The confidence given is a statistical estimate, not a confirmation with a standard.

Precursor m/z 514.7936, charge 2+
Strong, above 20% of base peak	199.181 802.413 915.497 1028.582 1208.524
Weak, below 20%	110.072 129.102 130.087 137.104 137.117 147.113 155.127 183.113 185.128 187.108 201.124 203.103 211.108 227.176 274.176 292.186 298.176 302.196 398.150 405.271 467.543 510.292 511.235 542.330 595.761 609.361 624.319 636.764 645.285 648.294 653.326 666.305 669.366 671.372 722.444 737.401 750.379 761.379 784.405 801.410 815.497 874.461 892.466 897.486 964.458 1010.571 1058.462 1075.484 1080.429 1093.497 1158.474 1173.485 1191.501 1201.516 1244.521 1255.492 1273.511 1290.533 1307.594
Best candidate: ILMEHIHK(+8.01)
Conf.: 99%
Mass error: -0.2 ppm; Matched intensity: 53%; Backbone bonds with an ion: 7 of 7; Protein match: Large ribosomal subunit protein eL19 (RPL19, P84098); Taxon: Homo sapiens; Neutral mass: 1027.573 Da; Residues the ladder does not order: none
Ions assigned: 155.13 (y1), 292.19 (y2), 405.27 (y3), 542.33 (y4), 671.37 (y5), 802.41 (y6), 915.50 (y7), 227.18 (b2), 624.32 (b5), 737.40 (b6), 874.46 (b7), 137.12 (y1-H2O), 274.18 (y2-H2O), 784.41 (y6-H2O), 897.49 (y7-H2O), 199.18 (a2), 1028.58 (prec), 398.15 (int(MEH)), 511.24 (int(LMEH)), 110.07 (imm. H)

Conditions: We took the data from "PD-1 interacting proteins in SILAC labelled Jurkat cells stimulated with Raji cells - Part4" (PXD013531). Sample: Homo sapiens. Sample details: strain: Jurkat T cells with heavy-labelled Raji B cells; material: PD-1-OST affinity-purified complexes from cell lysate; extract: Strep-Tactin affinity purification. Proteins were proteolysed with trypsin. For these measurements the instrument was Orbitrap Fusion Lumos. The software merged each recognised isotope cluster into one peak at charge 1.